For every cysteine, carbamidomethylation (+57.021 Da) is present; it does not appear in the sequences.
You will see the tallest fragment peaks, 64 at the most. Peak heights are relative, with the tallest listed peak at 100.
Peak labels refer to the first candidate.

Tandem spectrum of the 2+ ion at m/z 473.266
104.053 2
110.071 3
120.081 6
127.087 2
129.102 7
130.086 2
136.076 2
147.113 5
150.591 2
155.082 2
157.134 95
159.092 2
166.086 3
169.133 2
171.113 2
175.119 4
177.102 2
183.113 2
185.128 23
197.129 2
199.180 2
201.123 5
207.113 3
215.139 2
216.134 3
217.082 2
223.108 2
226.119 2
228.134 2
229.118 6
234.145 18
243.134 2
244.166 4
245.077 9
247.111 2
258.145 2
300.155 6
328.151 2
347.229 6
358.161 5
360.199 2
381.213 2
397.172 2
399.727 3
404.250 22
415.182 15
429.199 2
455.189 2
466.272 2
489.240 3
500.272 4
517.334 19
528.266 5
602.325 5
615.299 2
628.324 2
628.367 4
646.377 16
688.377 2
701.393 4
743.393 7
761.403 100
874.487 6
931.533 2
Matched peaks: {"y1 +K": 147.11, "y2 +S": 234.15, "y3 +L": 347.23, "y4 +G": 404.25, "y5 +L": 517.33, "y6 +E": 646.38, "y7 +D": 761.40, "y8 +L": 874.49, "b2 +AL": 185.13, "b3 +D": 300.16, "b4 +E": 429.20, "y1-H2O": 129.10, "y1-NH3": 130.09, "y2-H2O": 216.13, "y6-H2O": 628.37, "y7-H2O": 743.39, "a2": 157.13, "internal-LG": 171.11, "internal-LS-H2O": 183.11, "internal-LS": 201.12, "internal-EL-CO": 215.14, "internal-DE-CO": 217.08, "internal-LD": 229.12, "internal-EL": 243.13, "internal-DE": 245.08, "internal-GLS": 258.15, "internal-LDE": 358.16, "internal-DELG": 415.18}
Match: ALDELGLSK
P(correct): 0.99
Monoisotopic mass: 944.5179 Da
Intensity explained: 81%
Cleavages seen: 8 of 8
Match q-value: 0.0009
From protein: Carbamoyl-phosphate synthase [ammonia], mitochondrial (CPS1, P31327)
Position in protein: 111-119
Taxon: Homo sapiens
Measured neutral mass: 944.517 Da
Peptide ends: one end was not made by the enzyme
Order taken from the database: none

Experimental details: Origin (species): Homo sapiens. Enzyme: trypsin. Spectra from Orbitrap Fusion Lumos, fragmentation method HCD.